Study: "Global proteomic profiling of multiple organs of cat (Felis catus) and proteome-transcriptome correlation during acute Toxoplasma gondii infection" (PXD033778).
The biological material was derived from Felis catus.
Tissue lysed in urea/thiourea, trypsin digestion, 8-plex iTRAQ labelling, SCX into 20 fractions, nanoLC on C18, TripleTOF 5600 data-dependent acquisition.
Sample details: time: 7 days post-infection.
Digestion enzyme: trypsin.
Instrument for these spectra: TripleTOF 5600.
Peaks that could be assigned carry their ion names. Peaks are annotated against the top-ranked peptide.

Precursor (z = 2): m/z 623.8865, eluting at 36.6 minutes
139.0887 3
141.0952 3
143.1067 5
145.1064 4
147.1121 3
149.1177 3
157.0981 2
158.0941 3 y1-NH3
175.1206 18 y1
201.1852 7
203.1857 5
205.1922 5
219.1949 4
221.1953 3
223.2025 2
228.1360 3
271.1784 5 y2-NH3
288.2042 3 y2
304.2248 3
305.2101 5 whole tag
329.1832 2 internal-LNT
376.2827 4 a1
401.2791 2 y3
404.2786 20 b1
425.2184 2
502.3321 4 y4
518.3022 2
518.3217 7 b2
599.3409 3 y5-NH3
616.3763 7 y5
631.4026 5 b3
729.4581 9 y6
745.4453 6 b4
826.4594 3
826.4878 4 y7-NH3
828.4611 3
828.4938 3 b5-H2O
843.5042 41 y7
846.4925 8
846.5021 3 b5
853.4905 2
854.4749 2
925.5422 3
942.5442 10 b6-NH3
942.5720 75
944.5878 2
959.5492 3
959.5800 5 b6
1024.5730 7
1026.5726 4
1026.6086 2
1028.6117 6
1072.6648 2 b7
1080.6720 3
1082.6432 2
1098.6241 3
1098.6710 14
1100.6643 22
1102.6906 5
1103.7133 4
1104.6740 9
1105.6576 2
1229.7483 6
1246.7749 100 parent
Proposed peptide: (+304.21)-VNLNTLLR (confident)
Mods: an iTRAQ 8-plex tag on the N-terminus
Elemental formula: C48[13C]7H99N16[15N]O15
Theoretical neutral mass: 1245.7712 Da
Intensity explained: 52%
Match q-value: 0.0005
Precursor neutral mass: 1245.758 Da